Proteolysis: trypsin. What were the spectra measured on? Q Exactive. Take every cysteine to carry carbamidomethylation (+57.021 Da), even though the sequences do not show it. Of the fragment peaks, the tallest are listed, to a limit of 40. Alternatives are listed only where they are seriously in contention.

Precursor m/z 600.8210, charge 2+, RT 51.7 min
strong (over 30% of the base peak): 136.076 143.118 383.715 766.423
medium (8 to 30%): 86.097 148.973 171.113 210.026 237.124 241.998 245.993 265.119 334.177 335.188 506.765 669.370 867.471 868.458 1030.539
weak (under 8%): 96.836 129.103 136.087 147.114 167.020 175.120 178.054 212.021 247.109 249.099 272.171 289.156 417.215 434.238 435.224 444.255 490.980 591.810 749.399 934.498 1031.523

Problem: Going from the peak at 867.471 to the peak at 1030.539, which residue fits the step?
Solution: The peaks are 163.068 apart, matching tyrosine (Y) with residue mass 163.063.

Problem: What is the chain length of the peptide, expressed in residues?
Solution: Its length is 11 residues.

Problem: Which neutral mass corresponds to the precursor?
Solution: 1199.627 Da [(m/z − 1.00728) × 2].

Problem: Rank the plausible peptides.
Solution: GIYTPPQTAPR - 0.99

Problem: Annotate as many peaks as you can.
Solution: [(86.097, "immonium L/I"), (136.076, "immonium Y"), (143.118, "a2"), (171.113, "b2"), (175.120, "y1"), (237.124, "int YT-CO"), (247.109, "int YT-H2O"), (265.119, "int YT"), (272.171, "y2"), (334.177, "b3"), (335.188, "y6²⁺"), (383.715, "y7²⁺"), (417.215, "b4-H2O"), (434.238, "y8²⁺"), (435.224, "b4"), (444.255, "y4"), (506.765, "y9-H2O²⁺"), (669.370, "y6"), (749.399, "y7-NH3"), (766.423, "y7"), (867.471, "y8"), (1030.539, "y9")]